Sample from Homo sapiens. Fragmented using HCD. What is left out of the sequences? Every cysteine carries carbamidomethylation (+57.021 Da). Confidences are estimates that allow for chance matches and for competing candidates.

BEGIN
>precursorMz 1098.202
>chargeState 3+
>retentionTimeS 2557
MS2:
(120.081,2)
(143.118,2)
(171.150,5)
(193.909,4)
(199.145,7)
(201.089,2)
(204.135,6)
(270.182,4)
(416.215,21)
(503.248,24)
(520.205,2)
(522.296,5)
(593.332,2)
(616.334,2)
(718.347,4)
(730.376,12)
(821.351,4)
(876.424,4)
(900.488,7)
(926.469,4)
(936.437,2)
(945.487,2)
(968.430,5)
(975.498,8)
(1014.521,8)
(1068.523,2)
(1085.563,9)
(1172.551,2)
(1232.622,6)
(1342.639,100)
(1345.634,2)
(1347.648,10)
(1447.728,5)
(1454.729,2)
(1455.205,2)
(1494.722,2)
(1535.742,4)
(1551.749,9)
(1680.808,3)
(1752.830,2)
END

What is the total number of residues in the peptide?
Residues: 30.

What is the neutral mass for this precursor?
3291.584 Da. Working: subtract the proton mass 1.00728 from the m/z, then multiply by 3.

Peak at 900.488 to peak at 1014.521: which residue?
With a residue mass of 114.043, asparagine (N) matches the gap of 114.033.

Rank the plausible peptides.
#1 YVVYYSPSEVRVVAEGFDFANGINISPDGK (90%)

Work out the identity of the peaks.
F immonium = 120.081 | int. VV-CO = 171.150 | int. VV = 199.145 | int. AE = 201.089 | y(2)+ = 204.135 | int. VVA = 270.182 | y(4)+ = 416.215 | y(5)+ = 503.248 | y(6)+ = 616.334 | y(7)+ = 730.376 | y(17)++ = 876.424 | y(9)+ = 900.488 | y(19)++ = 975.498 | y(10)+ = 1014.521 | y(11)-NH3+ = 1068.523 | y(11)+ = 1085.563 | y(12)+ = 1232.622 | y(13)+ = 1347.648 | y(14)+ = 1494.722 | y(15)+ = 1551.749 | y(16)+ = 1680.808

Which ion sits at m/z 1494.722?
The peak at m/z 1494.722 is assigned to y(14)+, which represents the last 14 residues (FDFANGINISPDGK), charge 1+.

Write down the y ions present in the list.
y2, y4, y5, y6, y7, y9, y10, y11, y12, y13, y14, y15, y16, y17 and y19.

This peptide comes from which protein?
Serum paraoxonase/arylesterase 1 (PON1, P27169), residues 204 to 233.